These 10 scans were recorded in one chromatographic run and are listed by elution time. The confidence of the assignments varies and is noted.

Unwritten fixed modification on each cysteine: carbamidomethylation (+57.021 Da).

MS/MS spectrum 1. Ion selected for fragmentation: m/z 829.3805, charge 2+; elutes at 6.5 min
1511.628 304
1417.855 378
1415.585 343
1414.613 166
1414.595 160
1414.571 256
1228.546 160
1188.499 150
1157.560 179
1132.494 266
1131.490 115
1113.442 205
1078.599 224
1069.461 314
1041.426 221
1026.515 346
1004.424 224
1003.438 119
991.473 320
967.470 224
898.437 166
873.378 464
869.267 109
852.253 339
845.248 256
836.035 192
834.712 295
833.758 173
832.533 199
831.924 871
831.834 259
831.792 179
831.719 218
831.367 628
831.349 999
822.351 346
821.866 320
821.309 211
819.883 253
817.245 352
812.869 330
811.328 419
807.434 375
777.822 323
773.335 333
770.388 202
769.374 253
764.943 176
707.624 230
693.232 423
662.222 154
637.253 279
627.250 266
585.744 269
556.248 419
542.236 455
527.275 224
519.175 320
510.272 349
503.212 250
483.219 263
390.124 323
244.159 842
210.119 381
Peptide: LMEEEKENQPADPK [0.90]
Calculated mass: 1656.7665 Da; Cleavages seen: 8 of 13; Observed mass: 1656.746 Da; Residues the ladder does not order: L1-E4, A11-D12, P13-K14
Fragment assignments: 527.275 -> y5; 769.374 -> y7; 898.437 -> y8; 1026.515 -> y9; 503.212 -> b4; 1003.438 -> b8; 1131.490 -> b9; 1228.546 -> b10; 1414.613 -> b12

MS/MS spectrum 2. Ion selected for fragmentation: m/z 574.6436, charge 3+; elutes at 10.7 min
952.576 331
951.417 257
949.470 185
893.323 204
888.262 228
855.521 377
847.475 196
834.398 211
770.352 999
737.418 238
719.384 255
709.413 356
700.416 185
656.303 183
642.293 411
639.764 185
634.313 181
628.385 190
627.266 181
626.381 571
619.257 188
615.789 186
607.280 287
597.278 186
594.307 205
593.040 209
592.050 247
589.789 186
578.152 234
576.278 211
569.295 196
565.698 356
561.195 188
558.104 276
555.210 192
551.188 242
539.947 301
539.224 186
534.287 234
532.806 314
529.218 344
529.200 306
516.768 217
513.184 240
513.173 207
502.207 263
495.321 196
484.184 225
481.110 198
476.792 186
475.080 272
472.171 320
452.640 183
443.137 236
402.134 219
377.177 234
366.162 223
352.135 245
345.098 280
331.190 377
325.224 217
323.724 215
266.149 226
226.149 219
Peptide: NHNYLQPTKPVVSPK [0.90]
Calculated mass: 1720.9261 Da; Cleavages seen: 6 of 14; Observed mass: 1720.909 Da; Residues the ladder does not order: N1-Y4, T8-K9, P10-V12, S13-K15
Fragment assignments: 331.190 -> y3; 626.381 -> y6; 855.521 -> y8; 952.576 -> y9; 476.792 -> y9²⁺; 529.218 -> b4; 642.293 -> b5; 770.352 -> b6; 951.417 -> b8-NH3

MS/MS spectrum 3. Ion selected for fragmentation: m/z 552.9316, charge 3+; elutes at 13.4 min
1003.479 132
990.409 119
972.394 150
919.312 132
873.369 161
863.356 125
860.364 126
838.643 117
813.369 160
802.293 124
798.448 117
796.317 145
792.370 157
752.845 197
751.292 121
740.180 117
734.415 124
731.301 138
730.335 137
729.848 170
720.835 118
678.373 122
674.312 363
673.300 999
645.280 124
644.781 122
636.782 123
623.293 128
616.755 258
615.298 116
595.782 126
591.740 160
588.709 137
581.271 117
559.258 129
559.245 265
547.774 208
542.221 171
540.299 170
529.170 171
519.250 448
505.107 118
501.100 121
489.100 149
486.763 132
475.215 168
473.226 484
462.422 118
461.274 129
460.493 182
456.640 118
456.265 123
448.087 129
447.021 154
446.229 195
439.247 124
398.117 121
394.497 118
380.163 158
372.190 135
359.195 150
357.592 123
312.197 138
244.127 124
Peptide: TPLLDKEEEENPDK [0.90]
Calculated mass: 1655.7890 Da; Cleavages seen: 7 of 13; Observed mass: 1655.773 Da; Residues the ladder does not order: L4-D5, K6-E7, P12-K14
Fragment assignments: 359.195 -> y3; 473.226 -> y4; 860.364 -> y7; 559.258 -> y9²⁺; 673.300 -> y11²⁺; 729.848 -> y12²⁺; 519.250 -> y13³⁺; 312.197 -> b3; 540.299 -> b5; 244.127 -> y2-H2O; 972.394 -> y8-NH3; 720.835 -> y12-H2O²⁺

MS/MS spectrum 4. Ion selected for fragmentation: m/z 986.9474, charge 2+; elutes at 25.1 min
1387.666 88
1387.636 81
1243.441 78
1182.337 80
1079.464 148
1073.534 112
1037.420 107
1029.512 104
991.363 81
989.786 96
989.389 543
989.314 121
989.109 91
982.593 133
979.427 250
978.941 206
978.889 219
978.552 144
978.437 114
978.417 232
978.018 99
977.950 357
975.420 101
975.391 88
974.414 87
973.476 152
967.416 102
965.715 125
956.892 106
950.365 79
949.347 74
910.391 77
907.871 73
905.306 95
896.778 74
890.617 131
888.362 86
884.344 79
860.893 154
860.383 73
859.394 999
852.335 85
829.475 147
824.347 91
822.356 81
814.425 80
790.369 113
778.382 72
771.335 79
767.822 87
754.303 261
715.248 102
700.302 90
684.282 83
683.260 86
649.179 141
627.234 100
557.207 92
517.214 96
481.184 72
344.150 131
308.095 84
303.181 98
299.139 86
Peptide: QQSGNANAETLPSGWEQR [0.90]
Calculated mass: 1971.9035 Da; Cleavages seen: 7 of 17; Observed mass: 1971.880 Da; Residues the ladder does not order: Q1-S3, G4-A6, T10-L11, P12-E16, Q17-R18
Fragment assignments: 303.181 -> y2; 859.394 -> y7; 1073.534 -> y9; 1387.666 -> y12; 344.150 -> b3; 700.302 -> b7; 771.335 -> b8; 754.303 -> b8-NH3; 977.950 -> parent-H2O²⁺; 978.437 -> parent-NH3²⁺; 978.941 -> parent-NH3²⁺ iso1

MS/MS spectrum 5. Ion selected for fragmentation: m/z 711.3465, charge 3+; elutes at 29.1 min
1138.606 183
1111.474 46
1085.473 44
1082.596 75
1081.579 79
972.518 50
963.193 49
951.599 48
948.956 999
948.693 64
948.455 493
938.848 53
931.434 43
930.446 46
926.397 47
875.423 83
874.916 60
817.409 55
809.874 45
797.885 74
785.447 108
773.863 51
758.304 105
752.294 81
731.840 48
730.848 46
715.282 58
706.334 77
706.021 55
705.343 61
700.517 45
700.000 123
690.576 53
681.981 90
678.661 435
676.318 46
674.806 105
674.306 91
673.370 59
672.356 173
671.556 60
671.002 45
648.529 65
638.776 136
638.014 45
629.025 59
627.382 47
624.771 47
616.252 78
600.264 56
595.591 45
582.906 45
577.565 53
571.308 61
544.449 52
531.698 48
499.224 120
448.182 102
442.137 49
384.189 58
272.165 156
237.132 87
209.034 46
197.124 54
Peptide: VHFDTQEHGPQAITGLEPR [0.99]
Calculated mass: 2131.0447 Da; Cleavages seen: 12 of 18; Observed mass: 2131.018 Da; Residues the ladder does not order: V1-H2, Q6-H8, P10-Q11, L16-E17, P18-R19
Fragment assignments: 272.165 -> y2; 571.308 -> y5; 672.356 -> y6; 785.447 -> y7; 1081.579 -> y10; 1138.606 -> y11; 817.409 -> y15²⁺; 874.916 -> y16²⁺; 948.455 -> y17²⁺; 237.132 -> b2; 499.224 -> b4; 600.264 -> b5; 638.776 -> b11²⁺; 674.306 -> b12²⁺; 730.848 -> b13²⁺; 809.874 -> b15²⁺; 384.189 -> y3-NH3; 705.343 -> parent-H2O³⁺; 674.806 -> b12²⁺ iso1; 875.423 -> y16²⁺ iso1; 948.956 -> y17²⁺ iso1

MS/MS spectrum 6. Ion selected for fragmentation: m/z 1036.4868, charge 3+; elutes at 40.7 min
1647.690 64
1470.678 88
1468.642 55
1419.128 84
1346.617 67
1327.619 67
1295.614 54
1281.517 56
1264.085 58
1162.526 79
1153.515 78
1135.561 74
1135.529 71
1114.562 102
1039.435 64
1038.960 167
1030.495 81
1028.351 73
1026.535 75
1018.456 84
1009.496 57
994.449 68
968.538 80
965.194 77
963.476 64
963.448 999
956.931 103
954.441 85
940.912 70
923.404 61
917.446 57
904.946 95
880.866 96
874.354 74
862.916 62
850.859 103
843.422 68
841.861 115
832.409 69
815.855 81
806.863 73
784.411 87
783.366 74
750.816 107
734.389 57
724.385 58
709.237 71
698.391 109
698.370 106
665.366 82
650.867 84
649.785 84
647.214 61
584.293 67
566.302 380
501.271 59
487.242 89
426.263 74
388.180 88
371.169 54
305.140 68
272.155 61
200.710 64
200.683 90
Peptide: TVASQPISTQTLVEGESDEQSSTDQASAIK [0.60]
Observed mass: 3106.439 Da
Fragment assignments: 940.912 -> y18²⁺; 1162.526 -> y22²⁺; 272.155 -> b3; 487.242 -> b5; 584.293 -> b6; 784.411 -> b8; 1114.562 -> b11; 1038.960 -> y20-H2O²⁺; 1153.515 -> y22-H2O²⁺; 1030.495 -> parent-H2O³⁺

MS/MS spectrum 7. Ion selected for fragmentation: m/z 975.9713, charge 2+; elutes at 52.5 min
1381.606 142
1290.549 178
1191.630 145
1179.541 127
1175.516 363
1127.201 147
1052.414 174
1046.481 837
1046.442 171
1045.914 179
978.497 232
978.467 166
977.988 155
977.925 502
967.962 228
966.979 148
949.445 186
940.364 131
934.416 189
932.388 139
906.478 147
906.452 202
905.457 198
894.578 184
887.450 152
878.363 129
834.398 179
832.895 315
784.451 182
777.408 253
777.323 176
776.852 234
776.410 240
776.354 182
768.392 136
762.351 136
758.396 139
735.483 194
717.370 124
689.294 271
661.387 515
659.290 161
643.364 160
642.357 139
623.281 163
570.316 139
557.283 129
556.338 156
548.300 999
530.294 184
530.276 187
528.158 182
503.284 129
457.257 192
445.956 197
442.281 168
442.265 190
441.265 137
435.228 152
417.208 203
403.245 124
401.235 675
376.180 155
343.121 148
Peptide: SSIIFLDEPSTGM[Oxidation]DPVAR [0.90]
Calculated mass: 1949.9404 Da; Cleavages seen: 7 of 17; Observed mass: 1949.928 Da; Residues the ladder does not order: S1-I4, S10-D14, P15-R18
Fragment assignments: 442.281 -> y4; 949.445 -> y9; 1046.481 -> y10; 1175.516 -> y11; 1290.549 -> y12; 401.235 -> b4; 548.300 -> b5; 661.387 -> b6; 776.410 -> b7; 905.457 -> b8; 932.388 -> y9-NH3; 530.294 -> b5-H2O; 643.364 -> b6-H2O; 758.396 -> b7-H2O; 887.450 -> b8-H2O; 966.979 -> parent-H2O²⁺; 376.180 -> internal FLD; 906.452 -> b8 iso1

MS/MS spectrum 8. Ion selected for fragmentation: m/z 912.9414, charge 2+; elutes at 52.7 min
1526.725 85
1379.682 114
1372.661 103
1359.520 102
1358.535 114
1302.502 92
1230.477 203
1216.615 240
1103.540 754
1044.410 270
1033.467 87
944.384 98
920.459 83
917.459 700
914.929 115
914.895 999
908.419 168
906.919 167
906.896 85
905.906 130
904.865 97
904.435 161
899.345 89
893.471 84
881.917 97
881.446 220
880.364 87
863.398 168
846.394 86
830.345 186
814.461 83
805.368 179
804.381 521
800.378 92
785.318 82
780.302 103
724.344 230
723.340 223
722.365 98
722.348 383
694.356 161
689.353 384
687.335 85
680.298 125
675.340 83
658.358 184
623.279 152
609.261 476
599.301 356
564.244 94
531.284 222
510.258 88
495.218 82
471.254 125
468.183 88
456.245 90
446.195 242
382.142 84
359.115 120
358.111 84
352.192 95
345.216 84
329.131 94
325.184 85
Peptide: VQAM[Oxidation]YIWIDGTGEGLR [0.99]
Calculated mass: 1823.8876 Da; Cleavages seen: 10 of 15; Observed mass: 1823.868 Da; Residues the ladder does not order: Q2-A3, G10-T11, G12-E13, G14-R16
Fragment assignments: 345.216 -> y3; 531.284 -> y5; 689.353 -> y7; 804.381 -> y8; 917.459 -> y9; 1103.540 -> y10; 1216.615 -> y11; 1379.682 -> y12; 1526.725 -> y13; 863.398 -> y15²⁺; 609.261 -> b5; 722.348 -> b6; 908.419 -> b7; 694.356 -> a6; 904.435 -> parent-NH3²⁺; 382.142 -> internal AM[Oxidation]Y

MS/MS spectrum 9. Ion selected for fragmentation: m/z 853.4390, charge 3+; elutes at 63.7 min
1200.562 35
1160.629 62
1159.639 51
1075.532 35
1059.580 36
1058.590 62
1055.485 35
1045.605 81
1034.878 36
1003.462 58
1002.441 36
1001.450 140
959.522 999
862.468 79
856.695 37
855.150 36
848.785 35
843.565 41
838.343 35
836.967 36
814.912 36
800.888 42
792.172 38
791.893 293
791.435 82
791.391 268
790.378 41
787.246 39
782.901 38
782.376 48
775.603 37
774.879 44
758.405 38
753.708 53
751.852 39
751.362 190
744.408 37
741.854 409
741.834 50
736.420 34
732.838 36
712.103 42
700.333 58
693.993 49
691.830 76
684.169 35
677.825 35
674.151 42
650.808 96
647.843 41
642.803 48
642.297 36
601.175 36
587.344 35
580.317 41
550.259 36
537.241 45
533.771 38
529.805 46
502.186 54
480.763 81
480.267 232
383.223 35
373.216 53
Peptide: NTQRPSWMPTTVTVPAGFTLPTR [0.90]
Calculated mass: 2557.3111 Da; Cleavages seen: 9 of 22; Observed mass: 2557.295 Da; Residues the ladder does not order: N1-M8, P9-T11, G17-F18, T19-L20, P21-R23
Fragment assignments: 373.216 -> y3; 587.344 -> y5; 791.435 -> y7; 862.468 -> y8; 959.522 -> y9; 480.267 -> y9²⁺; 1058.590 -> y10; 529.805 -> y10²⁺; 1159.639 -> y11; 580.317 -> y11²⁺; 1001.450 -> b8; 650.808 -> b11²⁺; 700.333 -> b12²⁺; 642.297 -> b11-NH3²⁺; 691.830 -> b12-NH3²⁺; 741.854 -> b13-H2O²⁺; 791.391 -> b14-H2O²⁺; 791.893 -> b14-NH3²⁺; 642.803 -> b11-NH3²⁺ iso1

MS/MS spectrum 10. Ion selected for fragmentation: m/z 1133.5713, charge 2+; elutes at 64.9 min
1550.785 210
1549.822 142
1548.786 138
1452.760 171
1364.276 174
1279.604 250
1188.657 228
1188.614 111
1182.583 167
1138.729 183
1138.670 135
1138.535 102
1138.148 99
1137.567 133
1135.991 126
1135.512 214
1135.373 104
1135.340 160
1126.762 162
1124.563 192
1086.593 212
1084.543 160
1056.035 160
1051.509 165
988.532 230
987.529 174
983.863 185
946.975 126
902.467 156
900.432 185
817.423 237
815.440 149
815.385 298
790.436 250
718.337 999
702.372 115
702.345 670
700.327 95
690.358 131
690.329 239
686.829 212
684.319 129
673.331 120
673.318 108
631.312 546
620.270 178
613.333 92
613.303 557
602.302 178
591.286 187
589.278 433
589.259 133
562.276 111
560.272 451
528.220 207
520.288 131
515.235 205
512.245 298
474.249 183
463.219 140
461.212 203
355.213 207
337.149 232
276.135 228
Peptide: VGFAGQASPTYTVATILGCQPK [0.90]
Calculated mass: 2265.1464 Da; Cleavages seen: 8 of 21; Observed mass: 2265.128 Da; Residues the ladder does not order: V1-Q6, P9-T12, A14-T15, G18-K22
Fragment assignments: 589.278 -> y5; 702.372 -> y6; 815.440 -> y7; 987.529 -> y9; 1086.593 -> y10; 1548.786 -> y14; 560.272 -> b6; 631.312 -> b7; 515.235 -> y4-NH3; 613.303 -> b7-H2O; 1124.563 -> parent-H2O²⁺; 276.135 -> internal GFA; 463.219 -> internal PTYT

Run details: Digested with trypsin. Instrument | timsTOF Pro.